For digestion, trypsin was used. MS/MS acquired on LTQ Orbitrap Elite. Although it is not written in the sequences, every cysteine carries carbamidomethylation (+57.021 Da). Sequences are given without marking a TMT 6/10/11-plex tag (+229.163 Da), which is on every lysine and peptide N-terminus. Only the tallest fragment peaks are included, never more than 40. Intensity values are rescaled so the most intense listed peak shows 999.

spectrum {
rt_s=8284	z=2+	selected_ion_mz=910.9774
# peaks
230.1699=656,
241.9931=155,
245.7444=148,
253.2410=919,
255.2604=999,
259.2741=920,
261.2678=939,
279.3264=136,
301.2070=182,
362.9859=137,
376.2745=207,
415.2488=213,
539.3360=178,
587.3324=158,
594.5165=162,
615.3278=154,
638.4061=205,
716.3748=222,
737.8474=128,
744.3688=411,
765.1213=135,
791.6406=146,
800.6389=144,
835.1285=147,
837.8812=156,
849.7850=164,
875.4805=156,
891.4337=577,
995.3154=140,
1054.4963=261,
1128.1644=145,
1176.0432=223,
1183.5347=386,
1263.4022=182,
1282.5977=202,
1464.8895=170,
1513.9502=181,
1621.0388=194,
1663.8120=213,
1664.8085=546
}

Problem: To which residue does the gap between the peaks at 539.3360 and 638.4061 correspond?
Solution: Gap 99.0701: valine (V), residue mass 99.0684.

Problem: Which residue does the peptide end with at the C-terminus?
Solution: The residue is lysine (K).

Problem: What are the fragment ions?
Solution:
  376.2745 y1 +K
  539.3360 y2 +Y
  638.4061 y3 +V
  301.2070 b1 +A
  415.2488 b2 +N
  615.3278 b4 +AE
  744.3688 b5 +E
  891.4337 b6 +F
  1054.4963 b7 +Y
  1183.5347 b8 +E
  1282.5977 b9 +V
  587.3324 a4
  716.3748 a5
  230.1699 whole tag

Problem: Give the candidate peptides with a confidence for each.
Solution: ANAEEFYEVYK
Confidence in the match: firm, 99%